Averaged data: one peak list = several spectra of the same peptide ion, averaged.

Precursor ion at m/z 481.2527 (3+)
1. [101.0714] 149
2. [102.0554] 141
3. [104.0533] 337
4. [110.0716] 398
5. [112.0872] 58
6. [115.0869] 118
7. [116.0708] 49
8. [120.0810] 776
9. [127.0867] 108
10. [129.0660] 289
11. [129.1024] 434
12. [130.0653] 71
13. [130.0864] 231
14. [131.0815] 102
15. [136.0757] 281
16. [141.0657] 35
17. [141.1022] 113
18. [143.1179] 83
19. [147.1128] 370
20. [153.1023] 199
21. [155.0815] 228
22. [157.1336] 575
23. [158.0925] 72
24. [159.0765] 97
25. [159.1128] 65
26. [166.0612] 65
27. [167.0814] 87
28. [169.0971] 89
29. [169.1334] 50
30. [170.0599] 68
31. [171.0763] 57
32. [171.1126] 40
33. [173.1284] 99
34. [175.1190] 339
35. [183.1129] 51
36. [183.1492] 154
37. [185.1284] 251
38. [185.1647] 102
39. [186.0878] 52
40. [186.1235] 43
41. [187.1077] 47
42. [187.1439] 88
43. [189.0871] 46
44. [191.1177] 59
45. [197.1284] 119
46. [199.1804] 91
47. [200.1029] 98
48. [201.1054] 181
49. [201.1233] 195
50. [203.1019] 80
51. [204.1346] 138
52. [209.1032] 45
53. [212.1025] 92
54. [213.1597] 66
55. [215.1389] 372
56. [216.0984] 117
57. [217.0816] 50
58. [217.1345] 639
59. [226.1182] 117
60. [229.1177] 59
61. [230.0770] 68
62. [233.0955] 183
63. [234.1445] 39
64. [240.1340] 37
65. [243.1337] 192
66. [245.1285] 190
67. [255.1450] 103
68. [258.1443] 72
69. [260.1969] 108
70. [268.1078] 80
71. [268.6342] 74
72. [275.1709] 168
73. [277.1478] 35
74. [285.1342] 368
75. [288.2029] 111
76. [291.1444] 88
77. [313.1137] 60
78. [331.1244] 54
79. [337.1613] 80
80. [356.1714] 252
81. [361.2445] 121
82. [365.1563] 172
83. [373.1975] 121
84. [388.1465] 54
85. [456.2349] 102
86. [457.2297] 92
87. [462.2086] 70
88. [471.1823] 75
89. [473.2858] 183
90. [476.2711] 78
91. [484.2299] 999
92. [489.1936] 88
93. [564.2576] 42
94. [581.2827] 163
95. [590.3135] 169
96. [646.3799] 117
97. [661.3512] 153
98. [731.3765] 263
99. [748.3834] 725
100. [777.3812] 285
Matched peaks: 147.1128 y1 +K; 260.1969 y2 +L; 361.2445 y3 +T; 476.2711 y4 +D; 590.3135 y5 +N; 661.3512 y6 +A; 748.3834 y7 +S; 285.1342 b2 +FH; 356.1714 b3 +A; 484.2299 b4 +Q; 581.2827 b5 +P; 291.1444 b5²⁺; 129.1024 y1-H2O; 130.0864 y1-NH3; 564.2576 b5-NH3; 456.2349 a4; 313.1137 internal-NDT-H2O; 331.1244 internal-NDT; 337.1613 internal-HAQ; 388.1465 internal-SAND; 101.0714 immonium Q; 110.0716 immonium H; 120.0810 immonium F
Leading candidate: FHAQPLSANDTLK, probability 99%
Elemental formula: C64H100N18O20; Share of listed intensity explained: 37%; Source protein: ATP-dependent DNA helicase RecG (recG, P24230); Order taken from the database: F1-H2

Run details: Taxon: Escherichia coli. Fragmentation used: HCD.